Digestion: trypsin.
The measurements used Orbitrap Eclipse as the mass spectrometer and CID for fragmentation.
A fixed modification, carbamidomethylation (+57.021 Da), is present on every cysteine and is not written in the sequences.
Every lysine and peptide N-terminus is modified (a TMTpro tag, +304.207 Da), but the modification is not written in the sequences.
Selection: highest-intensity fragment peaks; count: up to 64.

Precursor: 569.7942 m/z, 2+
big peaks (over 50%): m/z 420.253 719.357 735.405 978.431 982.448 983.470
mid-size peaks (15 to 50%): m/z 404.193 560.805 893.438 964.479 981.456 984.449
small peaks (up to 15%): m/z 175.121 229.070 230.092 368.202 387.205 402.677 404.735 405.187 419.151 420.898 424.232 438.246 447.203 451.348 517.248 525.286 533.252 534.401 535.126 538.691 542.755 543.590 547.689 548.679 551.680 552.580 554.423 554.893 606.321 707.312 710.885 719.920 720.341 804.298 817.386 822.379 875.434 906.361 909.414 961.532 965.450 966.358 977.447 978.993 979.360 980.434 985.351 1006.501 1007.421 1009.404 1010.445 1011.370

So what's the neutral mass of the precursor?
Evaluating 2 × (m/z − 1.00728) gives 1137.574 Da.

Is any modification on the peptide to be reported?
Nope.

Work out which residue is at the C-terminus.
R, that is, arginine.

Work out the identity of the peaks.
175.121 (y_1 +R) | 533.252 (y_5) | 719.357 (y_6 +W) | 420.253 (b_1 +D) | 606.321 (b_2 +W) | 822.379 (b_4 +ES) | 893.438 (b_5 +A) | 964.479 (b_6 +A) | 387.205 (y_4-NH3) | 875.434 (b_5-H2O) | 560.805 (parent-H2O++)

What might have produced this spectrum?
DWESAAR, very high, 99%